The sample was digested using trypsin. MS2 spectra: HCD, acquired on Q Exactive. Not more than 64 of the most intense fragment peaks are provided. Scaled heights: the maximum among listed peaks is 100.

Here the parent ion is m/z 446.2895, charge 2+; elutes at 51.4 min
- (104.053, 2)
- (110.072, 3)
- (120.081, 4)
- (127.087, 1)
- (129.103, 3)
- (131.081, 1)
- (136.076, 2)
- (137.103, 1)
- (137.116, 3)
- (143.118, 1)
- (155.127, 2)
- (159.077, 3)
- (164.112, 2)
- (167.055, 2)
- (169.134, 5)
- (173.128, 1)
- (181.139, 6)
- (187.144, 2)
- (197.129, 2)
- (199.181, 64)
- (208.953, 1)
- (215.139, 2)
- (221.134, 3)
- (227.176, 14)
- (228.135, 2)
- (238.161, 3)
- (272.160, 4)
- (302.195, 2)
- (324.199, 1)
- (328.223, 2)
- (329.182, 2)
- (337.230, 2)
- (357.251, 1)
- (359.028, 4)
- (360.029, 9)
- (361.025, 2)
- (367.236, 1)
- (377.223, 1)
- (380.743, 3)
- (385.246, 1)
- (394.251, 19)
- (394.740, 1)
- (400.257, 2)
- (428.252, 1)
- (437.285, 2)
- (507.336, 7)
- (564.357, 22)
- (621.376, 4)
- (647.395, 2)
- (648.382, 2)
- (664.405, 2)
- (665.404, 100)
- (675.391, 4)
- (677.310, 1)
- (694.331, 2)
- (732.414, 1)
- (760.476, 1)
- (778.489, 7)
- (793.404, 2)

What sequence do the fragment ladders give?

Precursor m/z = 446.2895, charge = 2+, neutral mass = 890.564 Da.

y ladder, read from the C-terminal end, beginning with water plus a proton (19.018):
y1 181.139: +162.121 = R(+6.02)
y2 238.161: +57.022 = G
y3 337.230: +99.069 = V
y4 394.251: +57.021 = G
y5 507.336: +113.085 = L/I
y6 564.357: +57.021 = G
y7 665.404: +101.047 = T
y8 778.489: +113.085 = L/I
The last y ion falls 113.08 short of MH+, which corresponds to L/I

In the b series, reading runs from the N-terminus and begins at a proton (1.007):
b2 227.176: +226.169 = perhaps L/I + L/I
b3 328.223: +101.047 = T
b4 385.246: +57.023 = G

The match is LITGLGVGR[+6.0201] (calculated mass 890.564 Da). The ladders do not distinguish L from I.

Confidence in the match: almost certain, 99%
Peaks accounted for: 665.404 = y7+ | 199.181 = a2+ | 564.357 = y6+ | 394.251 = y4+ | 227.176 = b2+ | 507.336 = y5+ | 778.489 = y8+ | 181.139 = y1+ | 272.160 = int ITG | 238.161 = y2+ | 221.134 = y2-NH3+ | 380.743 = y8-H2O++ | 159.077 = int TG | 337.230 = y3+ | 197.129 = int IT-H2O | 329.182 = int TGLG | 648.382 = y7-NH3+ | 228.135 = int GLG | 647.395 = y7-H2O+ | 215.139 = int IT | 164.112 = y1-NH3+ | 328.223 = b3+ | 437.285 = prec-H2O++ | 187.144 = int IT-CO | 760.476 = y8-H2O+ | 324.199 = y7-H2O++ | 377.223 = y4-NH3+ | 367.236 = b4-H2O+ | 385.246 = b4+ | 131.081 = int TG-CO | 357.251 = a4+